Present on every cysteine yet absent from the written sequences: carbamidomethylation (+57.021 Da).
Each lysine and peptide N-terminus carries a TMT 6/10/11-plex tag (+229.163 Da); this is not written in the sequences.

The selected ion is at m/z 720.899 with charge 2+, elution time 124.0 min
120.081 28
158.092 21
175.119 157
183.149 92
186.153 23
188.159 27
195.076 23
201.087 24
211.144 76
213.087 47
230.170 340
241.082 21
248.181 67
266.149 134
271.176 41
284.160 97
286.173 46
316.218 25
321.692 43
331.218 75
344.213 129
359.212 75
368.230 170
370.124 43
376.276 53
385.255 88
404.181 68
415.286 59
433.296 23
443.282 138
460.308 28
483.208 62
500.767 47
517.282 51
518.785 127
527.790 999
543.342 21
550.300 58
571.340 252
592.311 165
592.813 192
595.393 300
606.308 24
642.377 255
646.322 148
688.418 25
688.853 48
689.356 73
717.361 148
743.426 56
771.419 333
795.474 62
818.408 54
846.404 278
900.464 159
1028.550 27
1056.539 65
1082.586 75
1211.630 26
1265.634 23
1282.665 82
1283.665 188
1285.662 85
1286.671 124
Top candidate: EGTEAEPLPLR
Chance of being right: 0.99
Modified residues: only the fixed ones; Theoretical neutral mass: 1439.7823 Da; Explained intensity: 31%; Bond coverage: 7 of 10; Taxon: Homo sapiens; Neutral mass: 1439.783 Da; Residues the ladder does not order: G2-T3, P7-L8, P9-L10
Annotated peaks: 230.17 -> intact tag, 595.39 -> y5, 846.40 -> b6, 368.23 -> y3-NH3, 175.12 -> y1, 646.32 -> b4, 717.36 -> b5, 385.26 -> y3, 1082.59 -> y10, 359.21 -> b1, 331.22 -> a1, 1056.54 -> b8, 795.47 -> y7, 818.41 -> a6, 517.28 -> b3, 271.18 -> y2-NH3, 1028.55 -> a8, 158.09 -> y1-NH3

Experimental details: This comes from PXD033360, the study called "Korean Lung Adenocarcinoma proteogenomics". Sampled organism(s): Homo sapiens. Sample conditions: material: lung tissue; clinical group: never-smoker lung adenocarcinoma without EGFR or ALK alteration; extract: tryptic peptides, high-pH reversed-phase fraction, global proteome; fraction: 10. Protease: trypsin. How were the spectra acquired? On Q Exactive, using HCD.